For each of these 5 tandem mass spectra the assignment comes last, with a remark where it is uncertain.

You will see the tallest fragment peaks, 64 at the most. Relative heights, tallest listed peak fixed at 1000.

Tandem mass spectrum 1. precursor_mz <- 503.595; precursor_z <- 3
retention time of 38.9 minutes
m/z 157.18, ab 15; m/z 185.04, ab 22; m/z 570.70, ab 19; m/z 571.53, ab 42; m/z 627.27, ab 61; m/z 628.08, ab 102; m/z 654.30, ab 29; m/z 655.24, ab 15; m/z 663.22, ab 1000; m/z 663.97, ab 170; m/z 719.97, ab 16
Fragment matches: y10(2+) 627.27 | y11(2+) 663.22 | b2 185.04
Top hit: ALAIDHLN[Deamidated]EDQLR
Estimated probability: 40%
Next best: ALAIDHLNEDQ[Deamidated]LR (prob. 35%)
These differ only in where the modification sits.

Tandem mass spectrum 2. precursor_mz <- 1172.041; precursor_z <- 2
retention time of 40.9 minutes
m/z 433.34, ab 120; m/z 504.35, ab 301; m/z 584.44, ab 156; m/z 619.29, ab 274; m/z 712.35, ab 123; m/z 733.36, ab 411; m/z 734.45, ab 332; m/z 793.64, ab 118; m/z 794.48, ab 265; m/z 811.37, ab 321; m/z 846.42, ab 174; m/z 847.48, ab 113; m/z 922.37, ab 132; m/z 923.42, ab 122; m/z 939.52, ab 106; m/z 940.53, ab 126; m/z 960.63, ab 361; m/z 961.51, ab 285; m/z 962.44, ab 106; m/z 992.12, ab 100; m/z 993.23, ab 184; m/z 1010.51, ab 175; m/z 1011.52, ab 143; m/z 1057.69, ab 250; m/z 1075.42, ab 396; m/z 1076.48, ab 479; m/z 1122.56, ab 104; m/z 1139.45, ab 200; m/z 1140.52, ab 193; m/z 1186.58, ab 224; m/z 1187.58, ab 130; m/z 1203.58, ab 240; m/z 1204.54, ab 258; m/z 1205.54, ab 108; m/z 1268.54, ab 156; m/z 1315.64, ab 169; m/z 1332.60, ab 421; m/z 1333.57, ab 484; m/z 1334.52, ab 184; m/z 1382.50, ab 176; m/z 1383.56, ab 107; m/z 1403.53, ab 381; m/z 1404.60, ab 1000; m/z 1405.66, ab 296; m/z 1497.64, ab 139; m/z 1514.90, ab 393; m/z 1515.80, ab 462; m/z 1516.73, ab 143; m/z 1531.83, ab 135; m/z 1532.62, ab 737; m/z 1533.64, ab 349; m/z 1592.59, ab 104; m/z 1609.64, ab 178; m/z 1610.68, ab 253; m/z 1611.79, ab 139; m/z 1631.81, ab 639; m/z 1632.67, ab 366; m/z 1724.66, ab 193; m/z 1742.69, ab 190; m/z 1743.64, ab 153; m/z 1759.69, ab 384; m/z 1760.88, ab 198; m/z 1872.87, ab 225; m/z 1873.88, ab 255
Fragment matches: y3 433.34 | y4 504.35 | y5 619.29 | y6 733.36 | y7 846.42 | y8 960.63 | y9 1075.42 | y10 1204.54 | y11 1333.57 | y12 1404.60 | y13 1532.62 | y14 1631.81 | y15 1759.69 | y16 1872.87 | y18(2+) 1057.69 | b5 584.44 | b6 712.35 | b7 811.37 | b8 939.52 | b9 1010.51 | b10 1139.45 | b11 1268.54 | b13 1497.64 | b14 1610.68 | b15 1724.66 | y10-18 1186.58 | y11-18 1315.64 | y15-17 1742.69 | b7-17 794.48 | b8-17 922.37 | b10-17 1122.56 | y7+i 847.48 | b9+i 1011.52 | y10-18+i 1187.58 | y10+i 1205.54 | y11+i 1334.52 | y12+i 1405.66 | y13+i 1533.64 | b14+i 1611.79 | y14+i 1632.67 | y15-17+i 1743.64 | y15+i 1760.88 | y16+i 1873.88
Top hit: NDLQLQVQAEQ[Deamidated]DNLNDAEER
Estimated probability: 45%
Next best: NDLQLQVQ[Deamidated]AEQDNLNDAEER (prob. 40%); NDLQLQVQAEQDN[Deamidated]LNDAEER (prob. 10%)
These differ only in where the modification sits.

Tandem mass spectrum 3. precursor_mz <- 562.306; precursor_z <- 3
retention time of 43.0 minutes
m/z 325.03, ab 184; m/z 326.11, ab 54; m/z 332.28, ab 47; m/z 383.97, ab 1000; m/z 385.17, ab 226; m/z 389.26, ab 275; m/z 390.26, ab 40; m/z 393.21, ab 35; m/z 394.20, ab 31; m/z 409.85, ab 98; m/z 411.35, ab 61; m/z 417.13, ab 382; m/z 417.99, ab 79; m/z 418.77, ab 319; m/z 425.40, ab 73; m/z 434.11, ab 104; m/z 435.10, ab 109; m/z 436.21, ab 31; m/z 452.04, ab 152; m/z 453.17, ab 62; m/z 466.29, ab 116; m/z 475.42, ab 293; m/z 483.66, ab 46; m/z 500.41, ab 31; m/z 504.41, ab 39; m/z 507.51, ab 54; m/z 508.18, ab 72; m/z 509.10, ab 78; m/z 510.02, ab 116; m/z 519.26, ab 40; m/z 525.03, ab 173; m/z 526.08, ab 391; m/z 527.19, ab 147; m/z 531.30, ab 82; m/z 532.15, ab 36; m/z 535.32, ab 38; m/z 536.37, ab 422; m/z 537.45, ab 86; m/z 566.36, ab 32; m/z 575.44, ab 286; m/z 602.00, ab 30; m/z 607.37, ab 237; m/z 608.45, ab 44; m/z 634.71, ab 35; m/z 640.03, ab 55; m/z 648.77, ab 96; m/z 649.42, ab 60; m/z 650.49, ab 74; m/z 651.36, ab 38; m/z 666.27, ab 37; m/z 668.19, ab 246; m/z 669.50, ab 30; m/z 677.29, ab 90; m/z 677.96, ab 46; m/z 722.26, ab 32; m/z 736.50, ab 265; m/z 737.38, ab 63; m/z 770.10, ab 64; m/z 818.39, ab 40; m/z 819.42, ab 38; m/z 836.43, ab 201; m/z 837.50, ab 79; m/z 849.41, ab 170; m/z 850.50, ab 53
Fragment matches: y3 332.28 | y4 389.26 | y5 536.37 | y6 607.37 | y7 736.50 | y8 849.41 | y8(2+) 425.40 | y12(2+) 602.00 | b8 836.43 | b8(2+) 418.77 | b9(2+) 475.42 | b11(2+) 575.44 | b12(2+) 648.77 | b13(2+) 677.29 | b8-18(2+) 409.85 | b4-17 or b9-18(2+) 466.29 | y4+i 390.26 | y5+i 537.45 | y6+i 608.45 | y7+i 737.38 | b8+i 837.50 | y8+i 850.50
Top hit: QIIQANPALEAFGNAK
Estimated probability: 99%
Intensity explained: 42% | Cleavage: one end was not made by the enzyme | Residues the ladder does not order: Q1-Q4, A5-A8, N14-K16

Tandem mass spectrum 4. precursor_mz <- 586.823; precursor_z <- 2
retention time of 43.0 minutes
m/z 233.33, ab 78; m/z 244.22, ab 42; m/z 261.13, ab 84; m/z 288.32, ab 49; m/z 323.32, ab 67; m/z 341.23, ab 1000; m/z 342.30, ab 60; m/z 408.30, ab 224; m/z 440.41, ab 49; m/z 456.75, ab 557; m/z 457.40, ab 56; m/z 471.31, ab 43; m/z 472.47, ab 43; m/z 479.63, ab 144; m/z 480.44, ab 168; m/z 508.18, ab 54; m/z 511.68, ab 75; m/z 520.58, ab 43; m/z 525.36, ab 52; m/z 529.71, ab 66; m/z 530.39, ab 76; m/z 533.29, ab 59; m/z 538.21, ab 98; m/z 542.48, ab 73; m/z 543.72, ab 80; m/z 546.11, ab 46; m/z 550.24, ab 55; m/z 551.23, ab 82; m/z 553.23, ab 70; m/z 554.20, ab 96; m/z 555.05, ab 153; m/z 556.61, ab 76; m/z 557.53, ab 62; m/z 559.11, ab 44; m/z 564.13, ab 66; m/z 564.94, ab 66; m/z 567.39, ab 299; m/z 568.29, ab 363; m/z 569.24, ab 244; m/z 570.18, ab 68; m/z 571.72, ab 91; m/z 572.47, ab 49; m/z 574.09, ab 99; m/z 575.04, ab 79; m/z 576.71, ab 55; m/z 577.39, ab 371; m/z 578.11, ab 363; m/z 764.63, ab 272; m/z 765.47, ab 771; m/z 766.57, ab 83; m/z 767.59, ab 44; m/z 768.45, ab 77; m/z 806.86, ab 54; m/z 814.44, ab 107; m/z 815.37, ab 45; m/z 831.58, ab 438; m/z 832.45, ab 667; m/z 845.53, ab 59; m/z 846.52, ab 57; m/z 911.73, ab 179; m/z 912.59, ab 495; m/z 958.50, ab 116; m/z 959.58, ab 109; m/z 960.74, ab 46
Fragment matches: y2 244.22 | y3 341.23 | y4 440.41 | y7 765.47 | y8 912.59 | y8(2+) 456.75 | y9(2+) 530.39 | b2 261.13 | b3 408.30 | b7 832.45 | y3-18 323.32 | b7-18 814.44 | a2 233.33 | parent-18(2+) 577.39 | y7+i 766.57
Top hit: LFM[Oxidation]PN[Deamidated]LVPPK
Estimated probability: 95%
Intensity explained: 47% | Residues the ladder does not order: P4-L6, P9-K10

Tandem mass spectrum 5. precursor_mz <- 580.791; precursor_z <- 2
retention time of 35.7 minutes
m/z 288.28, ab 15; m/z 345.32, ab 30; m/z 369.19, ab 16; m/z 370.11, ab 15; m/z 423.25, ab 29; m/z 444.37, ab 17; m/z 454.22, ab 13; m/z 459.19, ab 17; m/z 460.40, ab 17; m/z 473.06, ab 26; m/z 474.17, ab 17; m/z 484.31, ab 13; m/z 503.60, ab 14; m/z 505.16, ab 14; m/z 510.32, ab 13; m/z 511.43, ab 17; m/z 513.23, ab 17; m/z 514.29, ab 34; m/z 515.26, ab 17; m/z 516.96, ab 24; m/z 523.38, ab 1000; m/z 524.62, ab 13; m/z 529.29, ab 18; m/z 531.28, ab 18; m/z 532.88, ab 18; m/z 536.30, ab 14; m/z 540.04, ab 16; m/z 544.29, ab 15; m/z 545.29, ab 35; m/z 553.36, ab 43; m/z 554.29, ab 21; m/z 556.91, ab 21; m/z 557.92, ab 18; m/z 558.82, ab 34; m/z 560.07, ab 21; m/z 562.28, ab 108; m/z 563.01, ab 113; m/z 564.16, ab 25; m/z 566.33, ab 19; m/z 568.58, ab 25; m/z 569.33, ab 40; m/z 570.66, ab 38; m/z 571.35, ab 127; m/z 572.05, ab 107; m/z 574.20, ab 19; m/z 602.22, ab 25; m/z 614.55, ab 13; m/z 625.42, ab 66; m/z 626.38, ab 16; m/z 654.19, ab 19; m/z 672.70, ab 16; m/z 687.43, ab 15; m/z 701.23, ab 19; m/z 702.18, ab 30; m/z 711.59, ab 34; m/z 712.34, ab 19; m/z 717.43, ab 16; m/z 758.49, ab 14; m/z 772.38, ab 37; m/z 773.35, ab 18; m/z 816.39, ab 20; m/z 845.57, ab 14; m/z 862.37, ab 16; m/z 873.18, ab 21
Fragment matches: b6 702.18 | b8 873.18
Top hit: C[Carbamidomethyl]LEADINGLR
Estimated probability: 90%
Intensity explained: 2% | Cleavage: one end was not made by the enzyme | Residues the ladder does not order: C1-I6, N7-G8, L9-R10

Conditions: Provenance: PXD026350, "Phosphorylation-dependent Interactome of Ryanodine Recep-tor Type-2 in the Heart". The sample was sourced from Mus musculus. Conditions of this sample: material: heart ventricle lysate; treatment: IgG isotype control antibody. Enzymatic digestion was performed using trypsin. Fragmentation: CID; instrument: LTQ Orbitrap Discovery. Fragment masses are of low resolution, good to about 0.5 m/z.